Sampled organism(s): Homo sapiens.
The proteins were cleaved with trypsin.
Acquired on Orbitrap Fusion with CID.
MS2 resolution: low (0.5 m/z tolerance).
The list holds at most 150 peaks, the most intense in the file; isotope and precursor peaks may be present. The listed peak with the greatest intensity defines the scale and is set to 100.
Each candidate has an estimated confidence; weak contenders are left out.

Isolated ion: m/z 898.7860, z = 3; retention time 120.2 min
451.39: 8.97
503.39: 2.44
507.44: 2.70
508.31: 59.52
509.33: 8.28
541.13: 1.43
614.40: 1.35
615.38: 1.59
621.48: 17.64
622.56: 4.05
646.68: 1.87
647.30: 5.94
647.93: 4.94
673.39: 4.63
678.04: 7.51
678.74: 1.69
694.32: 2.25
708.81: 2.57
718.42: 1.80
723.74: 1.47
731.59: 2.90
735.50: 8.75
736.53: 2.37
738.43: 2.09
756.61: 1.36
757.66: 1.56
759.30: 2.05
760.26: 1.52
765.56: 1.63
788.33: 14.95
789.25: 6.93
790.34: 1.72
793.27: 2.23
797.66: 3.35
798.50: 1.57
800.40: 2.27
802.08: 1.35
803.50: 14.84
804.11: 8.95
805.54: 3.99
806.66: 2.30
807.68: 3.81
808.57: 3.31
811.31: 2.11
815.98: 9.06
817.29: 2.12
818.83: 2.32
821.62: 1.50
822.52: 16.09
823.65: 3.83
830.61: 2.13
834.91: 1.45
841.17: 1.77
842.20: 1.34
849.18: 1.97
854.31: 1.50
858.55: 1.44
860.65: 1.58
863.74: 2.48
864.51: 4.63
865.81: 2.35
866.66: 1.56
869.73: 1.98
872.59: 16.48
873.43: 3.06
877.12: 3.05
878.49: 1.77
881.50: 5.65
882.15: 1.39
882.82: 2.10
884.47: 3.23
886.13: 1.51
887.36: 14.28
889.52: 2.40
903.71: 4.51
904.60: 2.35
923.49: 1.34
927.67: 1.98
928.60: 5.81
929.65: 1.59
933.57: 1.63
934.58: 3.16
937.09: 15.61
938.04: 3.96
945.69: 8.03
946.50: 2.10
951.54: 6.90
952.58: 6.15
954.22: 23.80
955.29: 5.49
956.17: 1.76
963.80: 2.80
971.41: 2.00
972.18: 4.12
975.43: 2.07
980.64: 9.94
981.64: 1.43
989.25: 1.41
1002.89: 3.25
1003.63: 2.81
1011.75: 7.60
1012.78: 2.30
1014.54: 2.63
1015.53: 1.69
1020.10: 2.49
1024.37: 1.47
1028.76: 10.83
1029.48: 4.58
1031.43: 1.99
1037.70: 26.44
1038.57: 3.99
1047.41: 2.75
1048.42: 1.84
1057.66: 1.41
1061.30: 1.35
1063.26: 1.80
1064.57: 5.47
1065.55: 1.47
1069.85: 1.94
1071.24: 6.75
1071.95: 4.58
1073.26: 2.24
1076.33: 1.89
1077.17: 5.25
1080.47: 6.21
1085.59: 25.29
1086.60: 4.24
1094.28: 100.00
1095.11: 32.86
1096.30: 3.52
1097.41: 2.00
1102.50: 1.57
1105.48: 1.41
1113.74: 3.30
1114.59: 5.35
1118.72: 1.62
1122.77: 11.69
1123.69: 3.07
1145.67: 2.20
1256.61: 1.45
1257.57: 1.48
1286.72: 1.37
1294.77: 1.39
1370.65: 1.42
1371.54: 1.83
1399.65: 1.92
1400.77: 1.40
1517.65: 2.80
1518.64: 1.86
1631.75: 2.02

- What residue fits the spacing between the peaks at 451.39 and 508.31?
  Between the peaks lies a gap of 56.92, matching glycine (G), for which the residue mass is 57.02.

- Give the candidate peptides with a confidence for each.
  SHYADVDPENQNFLLESNLGK(tmtpro)
Conf.: confident, 99%

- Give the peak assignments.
  451.39 is y1, 508.31 is y2, 621.48 is y3, 735.50 is y4, 822.52 is y5, 951.54 is y6, 1064.57 is y7, 954.22 is y14^2, 673.39 is b6, 788.33 is b7, 1014.54 is b9, 1517.65 is b13, 759.30 is b13^2, 815.98 is b14^2, 872.59 is b15^2, 937.09 is b16^2, 980.64 is b17^2, 1037.70 is b18^2, 1094.28 is b19^2, 1122.77 is b20^2, 805.54 is y5-NH3, 934.58 is y6-NH3, 1028.76 is b18-H2O^2, 509.33 is y2 iso1, 622.56 is y3 iso1, 736.53 is y4 iso1, 789.25 is b7 iso1, 806.66 is y5-NH3 iso1, 823.65 is y5 iso1, 1015.53 is b9 iso1, 1065.55 is y7 iso1, 1518.64 is b13 iso1

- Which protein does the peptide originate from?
  Sodium-coupled neutral amino acid symporter 2 (SLC38A2, Q96QD8), residues 39 to 59.